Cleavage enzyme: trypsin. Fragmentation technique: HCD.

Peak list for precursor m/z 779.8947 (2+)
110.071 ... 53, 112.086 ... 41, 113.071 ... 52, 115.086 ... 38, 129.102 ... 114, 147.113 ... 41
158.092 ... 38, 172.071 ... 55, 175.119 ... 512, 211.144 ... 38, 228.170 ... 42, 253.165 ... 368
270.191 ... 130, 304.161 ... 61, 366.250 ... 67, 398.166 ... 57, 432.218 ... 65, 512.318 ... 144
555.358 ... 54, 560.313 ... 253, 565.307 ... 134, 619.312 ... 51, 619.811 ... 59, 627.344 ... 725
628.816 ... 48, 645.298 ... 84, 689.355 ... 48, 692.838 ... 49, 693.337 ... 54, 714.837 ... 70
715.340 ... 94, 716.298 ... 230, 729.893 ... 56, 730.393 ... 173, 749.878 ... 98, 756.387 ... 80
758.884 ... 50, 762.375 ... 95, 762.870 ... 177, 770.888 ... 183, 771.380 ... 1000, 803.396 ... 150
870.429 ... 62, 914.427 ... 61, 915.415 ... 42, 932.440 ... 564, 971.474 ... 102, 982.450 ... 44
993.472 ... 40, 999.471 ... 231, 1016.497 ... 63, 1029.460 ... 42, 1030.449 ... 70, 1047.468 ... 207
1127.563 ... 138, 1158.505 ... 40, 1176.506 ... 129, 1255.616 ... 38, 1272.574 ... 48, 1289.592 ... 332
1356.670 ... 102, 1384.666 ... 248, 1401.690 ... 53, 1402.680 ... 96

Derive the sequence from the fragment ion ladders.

With m/z 779.8947 and charge 2+, the precursor has a neutral mass of 1557.775 Da.

y ladder (C-terminus first), start = water + proton (19.018):
y1 175.119: +156.101 = R
y2 304.161: +129.042 = E
y3 432.218: +128.057 = Q
y4 560.313: +128.095 = K
y5 689.355: +129.042 = E
y6 803.396: +114.041 = N
y7 932.440: +129.044 = E
y8 1047.468: +115.028 = D
y9 1176.506: +129.038 = E
y10 1289.592: +113.086 = L/I
Step from the last y ion to MH+: 269.19 = a gap that could be L/I + R

b-ion series, N-terminus onward, starting at 1.007 (a proton):
b2 270.191: +269.184 = a gap that could be L/I + R
b4 512.318: +242.127 = a gap that could be E + L/I, or K + N
b5 627.344: +115.026 = D
b6 756.387: +129.043 = E
b7 870.429: +114.042 = N
b8 999.471: +129.042 = E
b9 1127.563: +128.092 = K
b10 1255.616: +128.053 = Q
b11 1384.666: +129.050 = E
Step from the final b ion to the whole peptide (MH+ - H2O): 156.11 = R

That gives (269.184 Da)LEDENEKQER; these steps do not settle the rest. Mass does not tell L from I, so L stands for either.

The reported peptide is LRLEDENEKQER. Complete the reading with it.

269.184 = LR (calculated 269.185)
Calculated mass 1557.775 Da; observed 1557.775 Da.

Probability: 0.99
Peak labels: 112.086 [imm(R-NH3)], 158.092 [y1-NH3], 175.119 [y1], 253.165 [b2-NH3], 270.191 [b2], 304.161 [y2], 366.250 [b3-NH3], 432.218 [y3], 512.318 [b4], 560.313 [y4], 619.312 [b10-H2O²⁺], 619.811 [b10-H2O²⁺ iso1], 627.344 [b5], 645.298 [y10²⁺], 689.355 [y5], 692.838 [b11²⁺], 693.337 [b11²⁺ iso1], 714.837 [y11-NH3²⁺], 715.340 [y11-NH3²⁺ iso1], 756.387 [b6], 770.888 [p-H2O²⁺], 771.380 [p-NH3²⁺], 803.396 [y6], 870.429 [b7], 914.427 [y7-H2O], 915.415 [y7-NH3], 932.440 [y7], 971.474 [a8], 982.450 [b8-NH3], 999.471 [b8], 1029.460 [y8-H2O], 1030.449 [y8-NH3], 1047.468 [y8], 1127.563 [b9], 1158.505 [y9-H2O], 1176.506 [y9], 1255.616 [b10], 1272.574 [y10-NH3], 1289.592 [y10], 1356.670 [a11], 1384.666 [b11]